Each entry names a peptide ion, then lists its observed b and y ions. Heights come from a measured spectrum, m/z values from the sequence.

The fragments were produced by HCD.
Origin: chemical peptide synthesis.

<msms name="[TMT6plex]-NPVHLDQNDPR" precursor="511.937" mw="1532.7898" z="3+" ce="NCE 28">
<productMz>905.504 857.411 790.477 744.327 677.393 631.820 629.300 574.307 540.334 517.285 453.256 395.742 344.213 339.200 272.172 175.119</productMz>
<I>10 20 30 30 60 819 10 40 130 60 90 30 50 130 999 40</I>
<assignment>"b6" "y7" "b5" "y6" "b4" "b9^2" "y5" "b8^2" "b3" "b7^2" "b6^2" "b5^2" "b1" "b4^2" "y2" "y1"</assignment>
</msms>

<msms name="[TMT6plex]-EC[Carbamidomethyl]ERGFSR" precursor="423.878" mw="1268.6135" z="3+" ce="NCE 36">
<productMz>648.286 548.258 519.243 504.742 466.241 456.211 431.208 409.219 402.697 376.196 359.213 311.675 262.151 175.119</productMz>
<I>239 369 413 174 999 391 217 217 152 43 413 282 348 760</I>
<assignment>"b3" "b7^2" "b2" "b6^2" "y4" "y7^2" "b5^2" "y3" "b4^2" "y6^2" "b1" "y5^2" "y2" "y1"</assignment>
</msms>

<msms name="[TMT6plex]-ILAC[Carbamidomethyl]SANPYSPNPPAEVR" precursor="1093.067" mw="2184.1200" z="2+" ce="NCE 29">
<productMz>1842.880 1729.796 1658.759 1517.762 1498.729 1411.696 1340.659 1306.666 1226.616 1219.634 1129.564 1056.571 966.500 959.518 879.468 845.475 774.438 687.406 668.373 571.320 527.375 456.338 343.254 274.187 175.119</productMz>
<I>353 353 294 294 294 176 294 411 881 235 59 59 294 999 646 353 235 235 588 118 411 529 588 294 235</I>
<assignment>"y17" "y16" "y15" "b12" "y14" "y13" "y12" "b10" "y11" "b9" "y10" "b8" "y9" "b7" "y8" "b6" "b5" "b4" "y6" "y5" "b3" "b2" "b1" "y2" "y1"</assignment>
</msms>

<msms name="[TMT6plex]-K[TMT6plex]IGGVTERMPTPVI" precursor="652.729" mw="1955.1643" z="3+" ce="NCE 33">
<productMz>1369.751 1256.667 1043.555 942.508 913.042 814.982 813.465 715.931 650.411 572.361 526.324 507.839 457.315 407.781 379.270 350.760 328.223 294.218 231.170 132.102</productMz>
<I>87 260 130 87 217 999 174 174 347 260 87 260 434 521 347 564 999 694 217 347</I>
<assignment>"y13" "y12" "y9" "y8" "b13^2" "b11^2" "y7" "b9^2" "b8^2" "b7^2" "y5" "b6^2" "b5^2" "b4^2" "b3^2" "b2^2" "y3" "b1^2" "y2" "y1"</assignment>
</msms>

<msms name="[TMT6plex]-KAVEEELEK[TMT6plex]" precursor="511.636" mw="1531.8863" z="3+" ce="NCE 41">
<productMz>1005.530 915.498 876.488 786.456 747.445 657.413 618.402 528.371 514.795 505.318 458.253 429.302 393.732 376.276 358.265 329.210</productMz>
<I>30 60 40 90 90 140 260 160 30 669 20 210 30 999 160 10</I>
<assignment>"y6" "b6" "y5" "b5" "y4" "b4" "y3" "b3" "b7^2" "y2" "b6^2" "b2" "b5^2" "y1" "b1" "b4^2"</assignment>
</msms>

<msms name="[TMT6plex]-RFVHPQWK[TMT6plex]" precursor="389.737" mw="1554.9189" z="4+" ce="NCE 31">
<productMz>787.466 769.467 690.414 632.408 590.833 562.355 533.340 512.300 497.793 433.764 394.237 376.276 345.710 332.198 316.708 267.173 257.161 193.639</productMz>
<I>20 60 190 200 10 999 30 10 190 110 210 699 20 70 90 90 30 60</I>
<assignment>"y4" "b4" "y3" "b3" "b7^2" "y2" "b2" "y6^2" "b6^2" "b5^2" "y4^2" "y1" "y3^2" "b6^3" "b3^2" "b2^2" "b4^3" "b1^2"</assignment>
</msms>

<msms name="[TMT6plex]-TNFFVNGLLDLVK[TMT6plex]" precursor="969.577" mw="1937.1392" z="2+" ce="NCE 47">
<productMz>1350.725 1122.615 1100.688 1009.530 986.645 952.509 838.466 816.539 739.398 703.455 592.329 588.428 475.344 445.261 376.276 331.218</productMz>
<I>20 30 10 130 20 120 180 50 569 90 919 290 280 999 779 500</I>
<assignment>"b10" "b8" "y8" "b7" "y7" "b6" "b5" "y5" "b4" "y4" "b3" "y3" "y2" "b2" "y1" "b1"</assignment>
</msms>

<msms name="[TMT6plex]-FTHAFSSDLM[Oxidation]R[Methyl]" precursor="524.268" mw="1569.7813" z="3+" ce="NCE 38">
<productMz>956.451 885.413 738.345 686.382 651.313 618.317 615.345 564.281 561.775 478.286 460.745 449.254 417.229 377.239 343.695 308.176 189.135</productMz>
<I>20 60 120 80 50 10 180 20 80 480 30 50 40 100 320 999 140</I>
<assignment>"y8" "y7" "y6" "b4" "y5" "b9^2" "b3" "y4" "b8^2" "b2" "b6^2" "y3" "b5^2" "b1" "b4^2" "b3^2" "y1"</assignment>
</msms>

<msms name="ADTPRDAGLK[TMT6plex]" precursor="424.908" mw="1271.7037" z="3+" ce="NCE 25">
<productMz>784.358 727.337 617.418 601.341 546.381 543.827 493.303 489.360 444.777 376.276 288.119 245.184 187.071</productMz>
<I>210 40 20 430 90 999 999 100 40 919 50 70 220</I>
<assignment>"b8" "b7" "y4" "y9^2" "y3" "y8^2" "y7^2" "y2" "y6^2" "y1" "b3" "y2^2" "b2"</assignment>
</msms>

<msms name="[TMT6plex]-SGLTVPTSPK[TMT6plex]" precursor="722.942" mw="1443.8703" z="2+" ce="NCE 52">
<productMz>758.461 687.424 661.408 588.355 560.361 487.308 473.328 376.276 374.224 317.202</productMz>
<I>50 50 40 529 380 919 559 310 999 539</I>
<assignment>"y5" "b5" "y4" "b4" "y3" "b3" "y2" "y1" "b2" "b1"</assignment>
</msms>

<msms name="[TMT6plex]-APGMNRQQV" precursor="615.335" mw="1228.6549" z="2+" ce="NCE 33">
<productMz>929.462 700.365 586.322 556.795 492.766 465.235 455.282 428.737 301.207 246.145</productMz>
<I>979 80 130 130 70 160 50 230 999 50</I>
<assignment>"y8" "b5" "b4" "b8^2" "b7^2" "y8^2" "b3" "b6^2" "b1" "y2"</assignment>
</msms>

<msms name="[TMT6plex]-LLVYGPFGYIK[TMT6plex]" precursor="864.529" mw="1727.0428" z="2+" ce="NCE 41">
<productMz>1385.803 1272.719 1239.698 1173.651 1076.634 1019.613 1010.587 953.566 856.513 775.492 718.470 709.445 652.423 555.407 489.360 456.338 376.276 343.254</productMz>
<I>10 30 20 100 40 20 170 130 50 150 160 180 90 539 250 999 460 919</I>
<assignment>"y10" "y9" "b9" "y8" "b8" "b7" "y7" "y6" "y5" "b5" "b4" "y4" "y3" "b3" "y2" "b2" "y1" "b1"</assignment>
</msms>

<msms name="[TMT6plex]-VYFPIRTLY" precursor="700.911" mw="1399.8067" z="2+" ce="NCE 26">
<productMz>1072.583 909.519 849.507 762.451 639.370 610.374 553.832 552.314 503.308 492.302 396.213 329.239 295.165</productMz>
<I>999 300 180 420 450 579 180 40 440 240 30 599 60</I>
<assignment>"y8" "y7" "b5" "y6" "b3" "b8^2" "b7^2" "y4" "b6^2" "b2" "y3" "b1" "y2"</assignment>
</msms>